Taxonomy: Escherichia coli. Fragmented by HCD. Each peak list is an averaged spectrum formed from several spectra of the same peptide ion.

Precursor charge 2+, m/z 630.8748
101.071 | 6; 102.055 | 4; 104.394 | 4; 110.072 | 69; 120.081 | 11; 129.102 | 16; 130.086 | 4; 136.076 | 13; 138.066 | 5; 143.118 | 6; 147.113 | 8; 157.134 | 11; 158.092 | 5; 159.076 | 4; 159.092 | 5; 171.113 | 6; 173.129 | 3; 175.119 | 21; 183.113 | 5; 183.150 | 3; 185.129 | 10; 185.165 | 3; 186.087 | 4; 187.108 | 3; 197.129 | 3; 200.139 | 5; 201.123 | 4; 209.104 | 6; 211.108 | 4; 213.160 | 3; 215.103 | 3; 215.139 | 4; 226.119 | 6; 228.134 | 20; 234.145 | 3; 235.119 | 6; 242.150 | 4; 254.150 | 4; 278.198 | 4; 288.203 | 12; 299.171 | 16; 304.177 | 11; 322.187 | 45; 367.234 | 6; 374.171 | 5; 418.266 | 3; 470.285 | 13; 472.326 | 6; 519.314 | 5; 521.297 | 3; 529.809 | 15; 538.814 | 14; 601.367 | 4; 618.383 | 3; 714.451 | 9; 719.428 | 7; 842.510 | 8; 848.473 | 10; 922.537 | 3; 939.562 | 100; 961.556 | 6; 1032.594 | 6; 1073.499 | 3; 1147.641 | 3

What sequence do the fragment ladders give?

A neutral mass of 1259.735 Da follows from the precursor at m/z 630.8748 with charge 2+.

y fragments, read from the C-terminus, starting with one water and one proton (19.018):
y1 175.119: +156.101 = R
y2 288.203: +113.084 = L/I
y4 472.326: +184.123 = maybe A + L/I; order not shown
y5 601.367: +129.041 = E
y6 714.451: +113.084 = L/I
y7 842.510: +128.059 = Q
y8 939.562: +97.052 = P
Difference between MH+ and the last y ion: 321.18 = residues not identified by this step

The b ladder begins at 1.007 (a proton) and is read from the N-terminus:
b2 185.129: +184.122 = maybe A + L/I; order not shown
b3 322.187: +137.058 = H

Result: [gap 184.122]HPQLE[gap 184.123]LR, incomplete where a mass is shown. Mass does not tell L from I, so L stands for either.

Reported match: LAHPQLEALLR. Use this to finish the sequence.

184.122 = LA (calculated 184.121)
184.123 = AL (calculated 184.121)
Its calculated mass is 1259.735 Da, and the precursor gives 1259.735.

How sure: near certain
Annotation: 101.071 (imm(Q)), 102.055 (imm(E)), 110.072 (imm(H)), 157.134 (a2+), 158.092 (y1-NH3+), 175.119 (y1+), 185.129 (b2+), 209.104 (int(AH)), 226.119 (int(PQ)), 235.119 (int(HP)), 242.150 (int(QL)), 288.203 (y2+), 304.177 (b3-H2O+), 322.187 (b3+), 470.285 (y8++), 472.326 (y4+), 529.809 (y9-H2O++), 538.814 (y9++), 601.367 (y5+), 714.451 (y6+), 842.510 (y7+), 922.537 (y8-NH3+), 939.562 (y8+)